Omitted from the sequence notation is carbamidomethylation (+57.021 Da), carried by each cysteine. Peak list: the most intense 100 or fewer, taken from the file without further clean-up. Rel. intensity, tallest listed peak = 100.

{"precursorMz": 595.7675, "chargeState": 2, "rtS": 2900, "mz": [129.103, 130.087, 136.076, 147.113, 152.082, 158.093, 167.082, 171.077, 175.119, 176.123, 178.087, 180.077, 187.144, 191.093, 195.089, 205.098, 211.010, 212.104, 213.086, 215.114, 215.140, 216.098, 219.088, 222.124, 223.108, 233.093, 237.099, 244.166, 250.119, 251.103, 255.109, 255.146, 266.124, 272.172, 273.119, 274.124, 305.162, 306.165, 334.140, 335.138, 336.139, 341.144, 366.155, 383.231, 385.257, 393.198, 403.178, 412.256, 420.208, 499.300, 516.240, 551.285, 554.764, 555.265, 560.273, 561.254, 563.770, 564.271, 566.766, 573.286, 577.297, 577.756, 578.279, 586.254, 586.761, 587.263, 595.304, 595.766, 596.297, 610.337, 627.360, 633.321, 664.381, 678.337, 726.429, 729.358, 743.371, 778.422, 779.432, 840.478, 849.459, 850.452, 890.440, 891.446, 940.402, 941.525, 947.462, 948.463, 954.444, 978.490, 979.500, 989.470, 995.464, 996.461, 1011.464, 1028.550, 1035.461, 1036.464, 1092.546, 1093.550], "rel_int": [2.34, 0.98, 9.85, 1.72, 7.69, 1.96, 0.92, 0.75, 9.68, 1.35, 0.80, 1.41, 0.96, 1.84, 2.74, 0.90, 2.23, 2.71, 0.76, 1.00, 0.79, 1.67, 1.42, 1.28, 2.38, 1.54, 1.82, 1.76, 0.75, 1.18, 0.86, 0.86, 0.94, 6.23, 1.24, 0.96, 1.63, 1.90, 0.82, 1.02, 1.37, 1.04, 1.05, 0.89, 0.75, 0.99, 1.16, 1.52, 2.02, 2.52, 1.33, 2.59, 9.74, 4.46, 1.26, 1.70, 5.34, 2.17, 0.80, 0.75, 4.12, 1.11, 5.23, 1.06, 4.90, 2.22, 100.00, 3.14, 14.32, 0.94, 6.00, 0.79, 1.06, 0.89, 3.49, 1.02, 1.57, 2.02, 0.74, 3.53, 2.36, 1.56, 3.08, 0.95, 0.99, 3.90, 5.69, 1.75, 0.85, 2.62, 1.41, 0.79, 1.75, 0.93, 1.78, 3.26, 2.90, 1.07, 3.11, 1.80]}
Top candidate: [+42.0106]-HGFEENLM[+15.9949]R
How sure: possible, 60%
Other possibilities: none
Neutral mass: 1189.520 Da
Peak annotations:
175.119: y1
152.082: a1
947.462: y8-CH4SO
563.770: p-CH4SO^2
586.761: p-H2O^2
595.766: p^2
890.440: y7-CH4SO
587.263: p-H2O^2 iso1
564.271: p-CH4SO^2 iso1
158.093: y1-NH3
237.099: b2
1011.464: y8
948.463: y8-CH4SO iso1
743.371: y6-CH4SO
219.088: b2-H2O
180.077: b1
176.123: y1 iso1
366.155: b3-H2O
891.446: y7-CH4SO iso1
678.337: y5
954.444: y7

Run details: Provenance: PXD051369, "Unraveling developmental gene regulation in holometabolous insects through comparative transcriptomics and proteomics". This one is from Bombyx mori. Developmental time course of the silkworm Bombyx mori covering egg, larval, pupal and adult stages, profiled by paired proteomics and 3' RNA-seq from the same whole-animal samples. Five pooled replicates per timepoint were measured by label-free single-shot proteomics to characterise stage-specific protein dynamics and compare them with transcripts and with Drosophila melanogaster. Experimental condition: material: whole animal; time: pupa, day 3 post-pupation; stage: pupa. Enzymatic digestion was performed using trypsin. Instrument: Orbitrap Exploris 480, HCD.